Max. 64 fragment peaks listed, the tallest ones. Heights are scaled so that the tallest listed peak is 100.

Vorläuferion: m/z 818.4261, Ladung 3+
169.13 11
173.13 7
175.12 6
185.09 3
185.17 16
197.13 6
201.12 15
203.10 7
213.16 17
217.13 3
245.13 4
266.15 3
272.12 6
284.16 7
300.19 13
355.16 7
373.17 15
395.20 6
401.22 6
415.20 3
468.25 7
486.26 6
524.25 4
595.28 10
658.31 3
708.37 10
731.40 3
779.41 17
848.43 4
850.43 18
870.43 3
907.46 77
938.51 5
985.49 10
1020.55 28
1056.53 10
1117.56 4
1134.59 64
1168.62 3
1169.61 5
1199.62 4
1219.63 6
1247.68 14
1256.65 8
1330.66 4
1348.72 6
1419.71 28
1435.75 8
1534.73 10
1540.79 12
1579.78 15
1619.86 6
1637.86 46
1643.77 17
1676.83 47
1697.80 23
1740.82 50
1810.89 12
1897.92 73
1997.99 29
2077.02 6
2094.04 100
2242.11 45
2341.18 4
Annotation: 175.12: y1, 185.17: a2, 213.16: b2, 266.15: int. PVS-H2O, 284.16: int. PVS, 300.19: int. VSI, 1219.63: y10, 1330.66: b12-H2O, 1419.71: y12, 1534.73: y13, 1697.80: y14, 1810.89: y15, 1897.92: y16, 2077.02: y18-NH3, 2094.04: y18
Possible sequences: {"IVFPVSIYDAENRQQSFGQVR": "very likely"}
Mods: none
Theoretical neutral mass: 2452.2499 Da
Precursor mass error: +2.7 ppm
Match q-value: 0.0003
Precursor neutral mass: 2452.256 Da
Order not fixed by the main ion series: I1-V2, P4-V5, A10-E11, N12-V20

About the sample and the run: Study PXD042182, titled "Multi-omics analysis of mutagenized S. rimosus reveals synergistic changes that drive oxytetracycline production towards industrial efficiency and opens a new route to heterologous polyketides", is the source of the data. The sample analysed here came from Streptomyces rimosus subsp. rimosus. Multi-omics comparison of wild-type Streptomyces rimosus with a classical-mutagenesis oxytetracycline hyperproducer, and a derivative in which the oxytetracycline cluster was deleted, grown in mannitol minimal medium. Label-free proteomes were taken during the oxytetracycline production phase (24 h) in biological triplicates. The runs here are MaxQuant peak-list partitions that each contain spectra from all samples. Sample conditions: material: cells. The protease used was trypsin. Acquisition was done on Q Exactive HF. Multiply charged fragments may be listed at their singly charged m/z, since the data were charge-deconvoluted.